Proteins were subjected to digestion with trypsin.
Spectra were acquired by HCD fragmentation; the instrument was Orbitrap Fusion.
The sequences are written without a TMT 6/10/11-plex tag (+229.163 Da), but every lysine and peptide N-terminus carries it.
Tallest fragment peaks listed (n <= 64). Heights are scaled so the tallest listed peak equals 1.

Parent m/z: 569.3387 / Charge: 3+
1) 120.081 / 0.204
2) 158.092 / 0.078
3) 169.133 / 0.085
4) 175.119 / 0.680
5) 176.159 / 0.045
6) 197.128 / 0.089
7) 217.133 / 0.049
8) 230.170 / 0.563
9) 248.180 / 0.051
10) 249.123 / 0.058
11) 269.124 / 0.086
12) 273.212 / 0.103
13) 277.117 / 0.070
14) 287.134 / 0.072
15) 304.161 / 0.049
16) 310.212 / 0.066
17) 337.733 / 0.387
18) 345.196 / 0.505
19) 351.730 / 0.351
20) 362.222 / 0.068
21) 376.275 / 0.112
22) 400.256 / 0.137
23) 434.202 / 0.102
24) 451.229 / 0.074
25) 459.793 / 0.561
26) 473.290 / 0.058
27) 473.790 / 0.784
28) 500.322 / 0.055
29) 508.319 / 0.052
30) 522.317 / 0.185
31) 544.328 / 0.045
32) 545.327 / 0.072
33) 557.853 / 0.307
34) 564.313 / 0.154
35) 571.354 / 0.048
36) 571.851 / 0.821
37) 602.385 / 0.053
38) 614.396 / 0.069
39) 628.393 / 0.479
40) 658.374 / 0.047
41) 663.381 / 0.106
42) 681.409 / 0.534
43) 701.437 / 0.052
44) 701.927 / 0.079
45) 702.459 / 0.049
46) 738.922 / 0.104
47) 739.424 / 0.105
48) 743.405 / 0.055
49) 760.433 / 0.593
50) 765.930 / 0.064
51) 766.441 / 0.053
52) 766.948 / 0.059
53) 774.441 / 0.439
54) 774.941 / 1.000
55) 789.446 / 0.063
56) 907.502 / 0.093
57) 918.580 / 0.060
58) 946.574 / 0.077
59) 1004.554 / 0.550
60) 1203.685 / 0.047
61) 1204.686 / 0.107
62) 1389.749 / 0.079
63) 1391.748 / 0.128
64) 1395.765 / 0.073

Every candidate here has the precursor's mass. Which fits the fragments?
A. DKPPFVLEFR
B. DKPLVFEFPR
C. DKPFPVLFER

DKPFPVLFER, choice C. Matched ions (b and y): 15 for A, 9 for B and 20 for C.

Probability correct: 99%
Assignments: 120.081 imm F, 158.092 y1-NH3, 169.133 int(PV-CO), 175.119 y1, 197.128 int(PV), 230.170 whole tag, 249.123 int(FE-CO), 277.117 int(FE), 287.134 y2-NH3, 304.161 y2, 310.212 int(PVL), 345.196 b1, 351.730 b2²⁺, 400.256 b3²⁺, 434.202 y3-NH3, 451.229 y3, 473.790 b4²⁺, 522.317 b5²⁺, 564.313 y4, 571.851 b6²⁺, 602.385 int(KPF), 628.393 b7²⁺, 663.381 y5, 681.409 y9²⁺, 701.927 b8²⁺, 702.459 b2, 743.405 y6-NH3, 760.433 y6, 766.441 b9²⁺, 766.948 b9²⁺ isotope, 907.502 y7, 918.580 a4, 946.574 b4, 1004.554 y8